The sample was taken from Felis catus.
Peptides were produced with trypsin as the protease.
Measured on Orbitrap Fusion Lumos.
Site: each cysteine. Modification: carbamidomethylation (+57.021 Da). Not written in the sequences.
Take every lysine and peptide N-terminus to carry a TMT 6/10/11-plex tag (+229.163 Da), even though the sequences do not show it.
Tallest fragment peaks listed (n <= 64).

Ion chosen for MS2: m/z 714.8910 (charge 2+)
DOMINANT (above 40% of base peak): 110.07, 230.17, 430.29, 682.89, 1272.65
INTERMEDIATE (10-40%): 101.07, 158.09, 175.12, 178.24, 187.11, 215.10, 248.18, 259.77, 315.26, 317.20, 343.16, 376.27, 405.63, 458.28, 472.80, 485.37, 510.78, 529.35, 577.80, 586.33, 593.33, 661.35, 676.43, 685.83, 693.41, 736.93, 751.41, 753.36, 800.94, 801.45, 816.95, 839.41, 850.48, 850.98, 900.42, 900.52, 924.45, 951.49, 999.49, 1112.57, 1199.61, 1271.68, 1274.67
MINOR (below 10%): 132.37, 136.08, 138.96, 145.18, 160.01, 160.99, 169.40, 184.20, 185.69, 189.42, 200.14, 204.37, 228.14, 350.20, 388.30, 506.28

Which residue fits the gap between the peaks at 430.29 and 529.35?
Spacing 99.06 -> valine (V), residue mass 99.07.

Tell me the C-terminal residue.
The residue is lysine (K).

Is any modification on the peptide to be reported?
The answer is no.

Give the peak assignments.
230.17 tag ion | 317.20 b1 | 376.27 y1 | 430.29 b2 | 529.35 b3 | 593.33 y3 | 676.43 b4 | 753.36 y4 | 900.42 y5 | 999.49 y6 | 1112.57 y7

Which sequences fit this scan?
SLVFCCGK, probability 0.99

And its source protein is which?
2-oxoadipate dehydrogenase complex component E1 (DHTKD1, A0ABI7Y358), residues 805 to 812.

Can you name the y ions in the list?
y1, y3, y4, y5, y6 and y7.